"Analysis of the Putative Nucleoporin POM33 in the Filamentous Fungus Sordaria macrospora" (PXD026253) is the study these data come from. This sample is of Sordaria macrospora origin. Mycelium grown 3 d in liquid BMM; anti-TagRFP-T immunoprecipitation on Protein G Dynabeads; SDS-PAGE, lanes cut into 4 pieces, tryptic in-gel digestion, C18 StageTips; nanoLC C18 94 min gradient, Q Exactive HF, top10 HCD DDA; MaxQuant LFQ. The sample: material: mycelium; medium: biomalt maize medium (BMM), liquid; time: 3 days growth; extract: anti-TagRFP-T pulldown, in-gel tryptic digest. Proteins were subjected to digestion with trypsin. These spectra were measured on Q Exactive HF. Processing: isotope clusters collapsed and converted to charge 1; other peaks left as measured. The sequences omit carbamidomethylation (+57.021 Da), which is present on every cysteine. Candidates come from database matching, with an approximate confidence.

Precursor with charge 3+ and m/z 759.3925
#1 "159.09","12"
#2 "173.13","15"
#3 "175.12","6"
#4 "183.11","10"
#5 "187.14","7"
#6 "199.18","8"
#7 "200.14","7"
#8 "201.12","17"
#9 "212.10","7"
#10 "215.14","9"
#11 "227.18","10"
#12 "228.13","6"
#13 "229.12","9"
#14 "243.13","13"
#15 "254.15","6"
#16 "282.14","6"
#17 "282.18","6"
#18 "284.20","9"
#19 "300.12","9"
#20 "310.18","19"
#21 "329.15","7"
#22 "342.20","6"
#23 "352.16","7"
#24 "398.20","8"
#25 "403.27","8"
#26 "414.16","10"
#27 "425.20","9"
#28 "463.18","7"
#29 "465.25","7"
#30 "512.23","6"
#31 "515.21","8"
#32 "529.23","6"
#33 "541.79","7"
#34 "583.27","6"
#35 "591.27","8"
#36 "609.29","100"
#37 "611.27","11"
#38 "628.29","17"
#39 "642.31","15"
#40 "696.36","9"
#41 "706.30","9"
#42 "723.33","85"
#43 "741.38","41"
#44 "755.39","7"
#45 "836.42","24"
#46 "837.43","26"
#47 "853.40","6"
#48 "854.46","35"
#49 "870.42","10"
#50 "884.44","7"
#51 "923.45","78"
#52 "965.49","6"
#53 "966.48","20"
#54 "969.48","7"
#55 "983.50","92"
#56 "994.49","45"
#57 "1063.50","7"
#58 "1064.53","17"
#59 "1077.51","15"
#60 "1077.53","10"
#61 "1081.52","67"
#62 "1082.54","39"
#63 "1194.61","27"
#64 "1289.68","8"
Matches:
1) VGDNELLIEVLSASINPSDYK - 99%
Monoisotopic mass: 2275.1584 Da
Error: -1.2 ppm
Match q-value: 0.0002
Source protein: Enoyl reductase (ER) domain-containing protein (SMACR_05628, A0A8S8ZIR0)
Explained peaks: 310.18 = y2, 425.20 = y3, 512.23 = y4, 609.29 = y5, 723.33 = y6, 836.42 = y7, 923.45 = y8, 994.49 = y9, 1081.52 = y10, 1194.61 = y11, 515.21 = b5, 628.29 = b6, 741.38 = b7, 854.46 = b8, 983.50 = b9, 591.27 = y5-18, 706.30 = y6-17, 1063.50 = y10-18, 611.27 = b6-17, 837.43 = b8-17, 965.49 = b9-18, 966.48 = b9-17, 173.13 = int LS-28, 183.11 = int LS-18, 199.18 = int LL-28, 200.14 = int IN-28, 201.12 = int LS, 212.10 = int NP, 215.14 = int EL-28, 227.18 = int LL, 228.13 = int IN, 229.12 = int EV, 243.13 = int EL, 300.12 = int PSD, 342.20 = int IEV, 414.16 = int NPSD, 463.18 = int PSDY